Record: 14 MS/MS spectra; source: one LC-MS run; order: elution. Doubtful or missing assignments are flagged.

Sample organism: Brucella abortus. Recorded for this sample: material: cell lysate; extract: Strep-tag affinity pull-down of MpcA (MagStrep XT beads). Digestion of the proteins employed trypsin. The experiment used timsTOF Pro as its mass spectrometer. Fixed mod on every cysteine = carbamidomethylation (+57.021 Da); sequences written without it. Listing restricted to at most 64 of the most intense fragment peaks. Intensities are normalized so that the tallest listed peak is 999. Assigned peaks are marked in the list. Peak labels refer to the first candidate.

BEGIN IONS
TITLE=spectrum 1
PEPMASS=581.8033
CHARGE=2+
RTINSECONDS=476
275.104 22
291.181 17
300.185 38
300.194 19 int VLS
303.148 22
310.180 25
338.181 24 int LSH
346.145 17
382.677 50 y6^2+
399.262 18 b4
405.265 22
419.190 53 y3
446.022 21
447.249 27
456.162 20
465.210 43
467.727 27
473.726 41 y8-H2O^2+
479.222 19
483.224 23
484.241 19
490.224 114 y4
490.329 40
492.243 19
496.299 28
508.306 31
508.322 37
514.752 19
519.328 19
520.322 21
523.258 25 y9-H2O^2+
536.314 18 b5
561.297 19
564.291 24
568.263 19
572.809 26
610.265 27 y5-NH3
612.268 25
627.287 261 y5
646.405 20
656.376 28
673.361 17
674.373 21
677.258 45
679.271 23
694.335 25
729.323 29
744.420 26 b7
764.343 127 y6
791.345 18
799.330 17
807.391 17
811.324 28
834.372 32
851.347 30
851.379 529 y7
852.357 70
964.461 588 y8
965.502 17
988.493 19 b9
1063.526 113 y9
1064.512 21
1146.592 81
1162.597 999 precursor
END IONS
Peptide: VVLSHHAEDR
Assignment confidence: 99%

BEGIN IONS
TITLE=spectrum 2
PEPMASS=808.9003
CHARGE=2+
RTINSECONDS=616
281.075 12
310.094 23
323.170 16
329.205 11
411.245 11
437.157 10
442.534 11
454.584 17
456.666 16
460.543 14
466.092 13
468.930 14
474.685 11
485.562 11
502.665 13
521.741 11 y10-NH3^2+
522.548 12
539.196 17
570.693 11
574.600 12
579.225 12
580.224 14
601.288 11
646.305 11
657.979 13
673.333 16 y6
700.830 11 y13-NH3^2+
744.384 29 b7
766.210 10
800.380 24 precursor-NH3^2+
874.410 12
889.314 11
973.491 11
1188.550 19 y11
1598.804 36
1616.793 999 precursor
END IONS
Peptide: KAQTESVAERPSNEA
Assignment confidence: 60%

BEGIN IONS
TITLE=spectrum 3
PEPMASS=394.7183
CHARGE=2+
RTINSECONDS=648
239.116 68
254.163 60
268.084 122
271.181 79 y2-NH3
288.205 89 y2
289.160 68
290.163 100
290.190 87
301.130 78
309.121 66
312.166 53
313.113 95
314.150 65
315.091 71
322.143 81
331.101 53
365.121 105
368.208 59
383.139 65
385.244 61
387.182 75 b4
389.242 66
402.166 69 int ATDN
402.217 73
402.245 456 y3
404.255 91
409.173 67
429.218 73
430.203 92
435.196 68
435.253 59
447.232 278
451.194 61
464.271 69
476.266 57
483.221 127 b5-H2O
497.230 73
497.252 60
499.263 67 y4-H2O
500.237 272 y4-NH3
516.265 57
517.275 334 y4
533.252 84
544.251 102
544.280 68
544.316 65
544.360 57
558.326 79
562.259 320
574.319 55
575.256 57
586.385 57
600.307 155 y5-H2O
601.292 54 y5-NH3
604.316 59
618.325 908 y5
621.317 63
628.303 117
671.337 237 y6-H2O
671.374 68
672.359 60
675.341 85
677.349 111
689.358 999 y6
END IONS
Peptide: VATDNLR
Assignment confidence: 99%

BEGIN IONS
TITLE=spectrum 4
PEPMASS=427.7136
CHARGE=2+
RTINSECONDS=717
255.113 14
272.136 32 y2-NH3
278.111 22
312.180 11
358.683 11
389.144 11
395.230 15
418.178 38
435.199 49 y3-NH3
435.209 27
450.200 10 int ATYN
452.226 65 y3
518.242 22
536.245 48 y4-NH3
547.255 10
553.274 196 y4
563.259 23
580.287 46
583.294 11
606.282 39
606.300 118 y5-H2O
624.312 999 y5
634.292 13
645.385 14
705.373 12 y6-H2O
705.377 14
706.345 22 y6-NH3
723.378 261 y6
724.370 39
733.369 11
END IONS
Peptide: MVATYNR
Assignment confidence: 99%

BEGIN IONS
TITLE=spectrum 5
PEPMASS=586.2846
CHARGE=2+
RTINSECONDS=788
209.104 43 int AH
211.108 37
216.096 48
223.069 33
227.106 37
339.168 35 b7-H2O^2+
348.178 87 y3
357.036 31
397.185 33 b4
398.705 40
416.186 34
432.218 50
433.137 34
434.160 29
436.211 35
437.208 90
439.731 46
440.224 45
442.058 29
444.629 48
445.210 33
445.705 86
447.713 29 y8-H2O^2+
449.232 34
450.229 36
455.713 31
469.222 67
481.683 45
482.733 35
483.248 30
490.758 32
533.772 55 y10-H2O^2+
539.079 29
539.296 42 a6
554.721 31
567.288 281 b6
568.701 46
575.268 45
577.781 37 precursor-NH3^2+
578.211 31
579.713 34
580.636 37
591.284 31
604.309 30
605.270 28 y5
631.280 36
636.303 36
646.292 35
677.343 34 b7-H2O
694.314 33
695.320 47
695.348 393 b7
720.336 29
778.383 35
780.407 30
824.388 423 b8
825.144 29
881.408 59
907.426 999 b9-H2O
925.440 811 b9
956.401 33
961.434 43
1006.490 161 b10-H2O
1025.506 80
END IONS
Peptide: STAHAVQETVE
Assignment confidence: 99%

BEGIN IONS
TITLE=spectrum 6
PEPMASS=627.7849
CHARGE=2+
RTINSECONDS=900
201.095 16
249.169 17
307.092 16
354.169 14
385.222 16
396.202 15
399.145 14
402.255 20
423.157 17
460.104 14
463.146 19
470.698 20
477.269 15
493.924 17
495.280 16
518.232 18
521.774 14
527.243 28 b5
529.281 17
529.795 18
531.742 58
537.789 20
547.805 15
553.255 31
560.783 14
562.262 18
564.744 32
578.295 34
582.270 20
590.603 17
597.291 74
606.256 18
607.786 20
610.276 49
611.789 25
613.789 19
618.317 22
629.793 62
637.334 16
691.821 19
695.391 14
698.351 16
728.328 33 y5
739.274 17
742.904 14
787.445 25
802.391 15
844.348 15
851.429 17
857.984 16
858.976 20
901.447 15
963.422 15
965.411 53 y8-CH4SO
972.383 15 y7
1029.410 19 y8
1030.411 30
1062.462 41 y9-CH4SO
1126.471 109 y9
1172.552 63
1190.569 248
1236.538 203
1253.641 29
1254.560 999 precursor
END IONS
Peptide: KPGEDFVCM[Oxidation]R
Assignment confidence: 90%

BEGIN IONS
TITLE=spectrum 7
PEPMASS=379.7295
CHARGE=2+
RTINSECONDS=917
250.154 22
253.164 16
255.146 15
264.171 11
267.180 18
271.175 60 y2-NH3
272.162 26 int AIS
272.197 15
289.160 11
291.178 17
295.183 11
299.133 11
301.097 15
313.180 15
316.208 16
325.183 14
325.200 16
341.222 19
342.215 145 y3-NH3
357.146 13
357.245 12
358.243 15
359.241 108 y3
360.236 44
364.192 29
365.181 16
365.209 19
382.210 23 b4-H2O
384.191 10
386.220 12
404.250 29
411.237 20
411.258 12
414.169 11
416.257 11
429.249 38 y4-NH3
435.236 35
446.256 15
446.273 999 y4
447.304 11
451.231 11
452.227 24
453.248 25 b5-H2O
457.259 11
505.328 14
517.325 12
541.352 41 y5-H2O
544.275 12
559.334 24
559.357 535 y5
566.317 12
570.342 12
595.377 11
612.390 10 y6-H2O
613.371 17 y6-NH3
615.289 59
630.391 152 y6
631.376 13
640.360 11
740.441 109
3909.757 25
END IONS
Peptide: QAISAIR
Assignment confidence: 99%

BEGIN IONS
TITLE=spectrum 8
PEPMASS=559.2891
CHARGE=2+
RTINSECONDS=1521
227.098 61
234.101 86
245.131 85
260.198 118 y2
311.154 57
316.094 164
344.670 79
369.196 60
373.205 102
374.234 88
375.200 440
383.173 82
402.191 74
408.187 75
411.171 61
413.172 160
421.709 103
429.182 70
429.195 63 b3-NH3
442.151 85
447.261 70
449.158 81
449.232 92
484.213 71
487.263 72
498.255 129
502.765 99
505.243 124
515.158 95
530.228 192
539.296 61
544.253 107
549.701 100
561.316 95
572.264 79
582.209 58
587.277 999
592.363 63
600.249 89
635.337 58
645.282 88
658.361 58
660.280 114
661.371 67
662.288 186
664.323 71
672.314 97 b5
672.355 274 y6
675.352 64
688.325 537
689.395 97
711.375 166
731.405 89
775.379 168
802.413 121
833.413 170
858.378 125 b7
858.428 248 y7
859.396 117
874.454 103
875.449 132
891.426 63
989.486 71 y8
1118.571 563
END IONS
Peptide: KMWPEADLK
Assignment confidence: 90%

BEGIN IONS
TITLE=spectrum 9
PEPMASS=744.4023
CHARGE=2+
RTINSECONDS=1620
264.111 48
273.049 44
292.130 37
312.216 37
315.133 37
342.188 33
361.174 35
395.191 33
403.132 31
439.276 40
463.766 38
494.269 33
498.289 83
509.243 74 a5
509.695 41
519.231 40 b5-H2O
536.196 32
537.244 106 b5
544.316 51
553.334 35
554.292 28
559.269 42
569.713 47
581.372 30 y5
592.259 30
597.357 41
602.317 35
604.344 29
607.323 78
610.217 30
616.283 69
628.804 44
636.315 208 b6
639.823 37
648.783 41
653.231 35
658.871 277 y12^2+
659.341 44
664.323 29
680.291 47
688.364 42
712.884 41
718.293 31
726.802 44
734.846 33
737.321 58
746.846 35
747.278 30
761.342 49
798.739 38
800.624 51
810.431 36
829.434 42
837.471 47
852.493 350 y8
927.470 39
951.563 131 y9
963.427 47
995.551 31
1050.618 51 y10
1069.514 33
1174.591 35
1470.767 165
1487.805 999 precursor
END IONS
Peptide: NGHEVVPSSPLVPR
Assignment confidence: 90%

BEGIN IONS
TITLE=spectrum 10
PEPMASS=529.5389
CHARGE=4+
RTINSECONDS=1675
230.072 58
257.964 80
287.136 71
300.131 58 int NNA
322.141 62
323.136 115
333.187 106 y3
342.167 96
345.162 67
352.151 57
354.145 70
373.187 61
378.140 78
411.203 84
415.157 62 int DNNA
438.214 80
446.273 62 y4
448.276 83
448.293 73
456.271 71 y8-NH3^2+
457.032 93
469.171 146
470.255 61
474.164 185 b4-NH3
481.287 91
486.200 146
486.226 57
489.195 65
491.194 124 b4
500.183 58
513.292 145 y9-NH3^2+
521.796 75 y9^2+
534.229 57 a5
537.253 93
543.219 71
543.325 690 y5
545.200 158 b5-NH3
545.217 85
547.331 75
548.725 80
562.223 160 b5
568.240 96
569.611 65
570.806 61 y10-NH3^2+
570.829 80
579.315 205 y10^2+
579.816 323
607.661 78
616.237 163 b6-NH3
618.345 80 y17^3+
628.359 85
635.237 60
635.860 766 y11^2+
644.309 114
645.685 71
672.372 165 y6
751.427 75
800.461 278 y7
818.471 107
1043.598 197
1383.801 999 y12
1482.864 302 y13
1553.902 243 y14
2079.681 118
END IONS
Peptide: FDNNAAVLIDNKKEPIGTR
Assignment confidence: 99%

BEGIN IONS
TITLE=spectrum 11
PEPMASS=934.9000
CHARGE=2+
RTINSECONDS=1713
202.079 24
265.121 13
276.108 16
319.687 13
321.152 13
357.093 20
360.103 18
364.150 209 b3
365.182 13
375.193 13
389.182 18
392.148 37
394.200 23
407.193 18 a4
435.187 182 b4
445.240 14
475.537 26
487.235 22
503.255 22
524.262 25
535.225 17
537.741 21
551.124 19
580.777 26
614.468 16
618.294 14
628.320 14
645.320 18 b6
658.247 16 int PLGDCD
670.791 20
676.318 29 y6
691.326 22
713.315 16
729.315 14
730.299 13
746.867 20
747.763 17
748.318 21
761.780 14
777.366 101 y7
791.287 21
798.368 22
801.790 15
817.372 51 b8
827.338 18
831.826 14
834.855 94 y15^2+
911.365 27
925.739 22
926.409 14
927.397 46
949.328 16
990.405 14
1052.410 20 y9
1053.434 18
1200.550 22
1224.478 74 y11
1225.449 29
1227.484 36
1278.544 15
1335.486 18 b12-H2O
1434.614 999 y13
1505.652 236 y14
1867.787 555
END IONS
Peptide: AEYAPLGDCDTCNGLGR
Assignment confidence: 90%

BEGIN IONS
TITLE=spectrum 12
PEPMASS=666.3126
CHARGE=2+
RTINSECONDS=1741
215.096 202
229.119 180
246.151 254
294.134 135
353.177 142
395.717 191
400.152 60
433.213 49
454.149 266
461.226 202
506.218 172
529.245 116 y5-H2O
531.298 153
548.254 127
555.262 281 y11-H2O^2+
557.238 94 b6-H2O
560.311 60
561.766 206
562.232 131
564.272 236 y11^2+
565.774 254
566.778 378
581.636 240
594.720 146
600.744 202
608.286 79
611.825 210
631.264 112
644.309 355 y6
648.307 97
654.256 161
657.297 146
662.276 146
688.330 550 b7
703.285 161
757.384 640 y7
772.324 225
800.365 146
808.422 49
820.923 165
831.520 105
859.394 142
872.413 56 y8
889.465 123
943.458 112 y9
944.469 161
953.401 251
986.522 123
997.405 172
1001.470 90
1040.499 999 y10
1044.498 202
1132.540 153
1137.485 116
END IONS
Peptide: GFSPADIPEGDAR
Assignment confidence: 99%

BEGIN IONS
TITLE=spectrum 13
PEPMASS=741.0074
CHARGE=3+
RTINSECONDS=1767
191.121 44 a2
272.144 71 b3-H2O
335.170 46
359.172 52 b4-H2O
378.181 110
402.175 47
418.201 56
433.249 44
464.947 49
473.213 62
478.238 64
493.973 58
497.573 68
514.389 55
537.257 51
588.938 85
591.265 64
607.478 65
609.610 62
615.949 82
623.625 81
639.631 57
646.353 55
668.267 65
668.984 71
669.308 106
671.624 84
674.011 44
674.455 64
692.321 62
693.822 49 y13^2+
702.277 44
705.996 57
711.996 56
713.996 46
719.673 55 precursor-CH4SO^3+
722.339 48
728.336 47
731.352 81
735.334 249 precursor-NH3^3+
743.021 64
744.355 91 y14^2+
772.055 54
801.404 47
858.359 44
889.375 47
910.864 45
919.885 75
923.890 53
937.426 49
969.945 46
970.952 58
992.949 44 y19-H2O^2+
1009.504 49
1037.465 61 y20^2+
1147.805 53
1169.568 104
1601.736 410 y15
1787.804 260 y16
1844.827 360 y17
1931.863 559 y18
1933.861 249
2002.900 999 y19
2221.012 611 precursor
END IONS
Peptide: FAASGWNTM[Oxidation]AVDGHDQDAIAK
Assignment confidence: 90%

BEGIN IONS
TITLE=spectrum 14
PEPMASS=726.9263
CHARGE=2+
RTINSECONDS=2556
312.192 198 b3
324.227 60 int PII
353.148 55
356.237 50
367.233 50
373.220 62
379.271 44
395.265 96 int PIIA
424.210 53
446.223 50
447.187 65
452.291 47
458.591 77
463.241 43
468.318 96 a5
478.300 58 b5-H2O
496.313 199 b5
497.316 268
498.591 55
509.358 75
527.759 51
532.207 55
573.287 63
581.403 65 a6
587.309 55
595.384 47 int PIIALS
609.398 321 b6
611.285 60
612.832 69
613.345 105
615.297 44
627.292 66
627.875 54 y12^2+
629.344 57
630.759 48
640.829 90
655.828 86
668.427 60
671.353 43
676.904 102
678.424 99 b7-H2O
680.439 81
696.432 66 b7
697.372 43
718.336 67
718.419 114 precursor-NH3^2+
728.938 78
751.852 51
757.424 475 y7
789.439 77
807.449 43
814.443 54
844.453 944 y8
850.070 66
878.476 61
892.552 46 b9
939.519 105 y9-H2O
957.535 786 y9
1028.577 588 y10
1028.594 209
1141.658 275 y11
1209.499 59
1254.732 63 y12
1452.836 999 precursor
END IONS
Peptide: TPIIALSPVVDTAR
Assignment confidence: 99%